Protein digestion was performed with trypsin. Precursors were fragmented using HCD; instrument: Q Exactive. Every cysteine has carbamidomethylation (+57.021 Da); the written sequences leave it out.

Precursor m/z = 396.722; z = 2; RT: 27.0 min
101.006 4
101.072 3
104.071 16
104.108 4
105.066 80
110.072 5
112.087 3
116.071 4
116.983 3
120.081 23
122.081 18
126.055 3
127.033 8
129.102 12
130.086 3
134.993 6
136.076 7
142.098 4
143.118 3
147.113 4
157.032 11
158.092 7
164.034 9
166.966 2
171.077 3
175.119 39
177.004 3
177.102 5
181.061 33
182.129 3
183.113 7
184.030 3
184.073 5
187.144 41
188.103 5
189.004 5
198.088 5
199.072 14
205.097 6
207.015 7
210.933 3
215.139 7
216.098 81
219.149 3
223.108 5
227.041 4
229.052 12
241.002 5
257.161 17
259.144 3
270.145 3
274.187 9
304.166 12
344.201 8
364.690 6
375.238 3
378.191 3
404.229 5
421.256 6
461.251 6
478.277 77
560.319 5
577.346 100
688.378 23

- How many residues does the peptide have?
  7 residues long.

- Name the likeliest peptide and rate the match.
  SQVGFVR
Chance of being right: 99%

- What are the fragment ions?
  175.12  y_1
274.19  y_2
421.26  y_3
478.28  y_4
577.35  y_5
216.10  b_2
158.09  y_1-NH3
257.16  y_2-NH3
404.23  y_3-NH3
461.25  y_4-NH3
560.32  y_5-NH3
688.38  y_6-NH3
198.09  b_2-H2O
199.07  b_2-NH3
188.10  a_2
177.10  int GF-CO
205.10  int GF
304.17  int VGF
101.07  imm(Q)
112.09  imm(R-NH3)
120.08  imm(F)

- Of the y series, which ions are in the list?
  y1, y2, y3, y4 and y5.

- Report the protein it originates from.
  Probable enoyl-CoA hydratase, mitochondrial (BOX15_Mlig017437g1, A0A267EPY1), residues 46 to 52 (shared; other genes: 3).

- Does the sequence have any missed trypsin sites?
  Zero.

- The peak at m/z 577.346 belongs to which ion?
  It is y_5 at m/z 577.346: the last 5 residues (VGFVR), charge 1+.